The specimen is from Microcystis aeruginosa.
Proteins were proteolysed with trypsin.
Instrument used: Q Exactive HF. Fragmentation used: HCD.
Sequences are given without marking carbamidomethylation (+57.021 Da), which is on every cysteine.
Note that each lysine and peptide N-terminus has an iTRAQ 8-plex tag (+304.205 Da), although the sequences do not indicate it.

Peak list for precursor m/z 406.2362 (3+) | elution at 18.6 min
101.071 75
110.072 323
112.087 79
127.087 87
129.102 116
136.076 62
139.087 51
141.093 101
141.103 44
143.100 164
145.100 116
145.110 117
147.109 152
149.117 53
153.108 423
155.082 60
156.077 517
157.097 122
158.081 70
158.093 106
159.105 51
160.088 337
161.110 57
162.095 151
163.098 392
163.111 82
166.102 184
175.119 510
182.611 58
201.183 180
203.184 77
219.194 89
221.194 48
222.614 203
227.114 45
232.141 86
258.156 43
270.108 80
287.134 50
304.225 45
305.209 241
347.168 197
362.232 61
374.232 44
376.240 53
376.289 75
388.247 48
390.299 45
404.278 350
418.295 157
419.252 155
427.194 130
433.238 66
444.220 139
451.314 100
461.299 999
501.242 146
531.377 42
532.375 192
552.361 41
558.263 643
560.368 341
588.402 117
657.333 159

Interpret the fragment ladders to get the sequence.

The precursor, m/z 406.2362 with charge state 3+, has neutral mass 1215.687 Da.

y-ion ladder, read starting at the C-terminus, from H2O plus a proton (19.018):
y1 175.119: +156.101 = R
y3 347.168: +172.049 = a gap that may be D + G (this step gives no order)
y4 444.220: +97.052 = P
y5 501.242: +57.022 = G
y6 558.263: +57.021 = G
y7 657.333: +99.070 = V
The whole peptide (MH+) lies 559.36 above the last y ion, matching a gap that may be R + V, after taking off the terminal +304.21 (this step gives no order)

b ions: N-terminus first, starting mass one proton (1.007):
b1 404.278: +403.271 = V with the terminal +304.21
b2 461.299: +57.021 = G
b3 560.368: +99.069 = V

What the steps support is VGVVGGP<172.049>R; they leave the rest open.

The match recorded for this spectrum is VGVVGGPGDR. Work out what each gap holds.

- GD: calculated 172.048, observed 172.049
Whole peptide: calculated 1215.688 Da, measured 1215.687.

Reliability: secure, 99%
Fragment assignments: b2 (461.299) | y6 (558.263) | y1 (175.119) | b1 (404.278) | b3 (560.368) | y4++ (222.614) | y3 (347.168) | a3 (532.375) | y7 (657.333) | y5 (501.242) | y4 (444.220) | y4-NH3 (427.194) | internal-GV (157.097) | internal-GV-CO (129.102) | y1-NH3 (158.093) | internal-GP-CO (127.087) | internal-PGD (270.108) | R-NH3 immonium (112.087) | a1 (376.289) | internal-GP (155.082)